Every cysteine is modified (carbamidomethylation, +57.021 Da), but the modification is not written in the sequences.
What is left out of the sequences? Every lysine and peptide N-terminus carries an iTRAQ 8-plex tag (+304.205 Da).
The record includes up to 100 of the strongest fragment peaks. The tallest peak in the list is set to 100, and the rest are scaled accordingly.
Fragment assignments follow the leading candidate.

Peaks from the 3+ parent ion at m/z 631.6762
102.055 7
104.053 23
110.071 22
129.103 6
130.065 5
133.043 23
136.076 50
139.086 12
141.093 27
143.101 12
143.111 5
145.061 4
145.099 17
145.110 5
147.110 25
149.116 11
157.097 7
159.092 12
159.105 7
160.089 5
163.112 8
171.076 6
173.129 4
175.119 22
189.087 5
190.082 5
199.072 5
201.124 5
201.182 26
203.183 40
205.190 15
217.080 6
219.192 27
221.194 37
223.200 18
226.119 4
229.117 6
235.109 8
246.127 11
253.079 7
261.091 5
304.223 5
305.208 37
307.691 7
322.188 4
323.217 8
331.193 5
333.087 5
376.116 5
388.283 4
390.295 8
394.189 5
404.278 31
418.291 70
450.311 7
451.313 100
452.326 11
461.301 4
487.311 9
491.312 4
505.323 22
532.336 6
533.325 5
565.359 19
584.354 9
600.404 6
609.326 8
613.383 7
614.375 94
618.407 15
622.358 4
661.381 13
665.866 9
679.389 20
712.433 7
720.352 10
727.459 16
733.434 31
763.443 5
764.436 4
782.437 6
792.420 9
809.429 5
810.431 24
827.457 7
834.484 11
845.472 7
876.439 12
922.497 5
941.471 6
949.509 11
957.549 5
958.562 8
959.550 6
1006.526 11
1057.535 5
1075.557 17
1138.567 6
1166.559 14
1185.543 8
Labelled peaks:
y1 +K	451.31
y2 +Y	614.38
y2++	307.69
y3 +I	727.46
b1 +L	418.29
b2 +S	505.32
b3 +L	618.41
b4 +D	733.43
b5 +T	834.48
b6 +N[Deamidated]	949.51
b7 +G	1006.53
b8 +C	1166.56
b2-H2O	487.31
b3-H2O	600.40
a1	390.30
a8	1138.57
C(cam) immonium	133.04
Y immonium	136.08
cleaved tag	305.21
Best hit: LSLDTN[Deamidated]GCIYK
Probability correct: 99%
Other contenders: none in contention
PTMs: deamidation on N6 | Formula: C69[13C]14H137N19[15N]2O26S | Mass error: -5.6 ppm | Share of listed intensity explained: 39% | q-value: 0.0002 | Protein's organism: Penaeus vannamei | Order not shown by the fragments: none

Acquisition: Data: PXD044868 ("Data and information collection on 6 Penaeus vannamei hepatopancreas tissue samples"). The material is from Penaeus vannamei. The sample: material: hepatopancreas; treatment: white spot syndrome virus infection; time: 12 h post infection. Digestion enzyme: trypsin. Measurements were performed with Q Exactive HF as the instrument.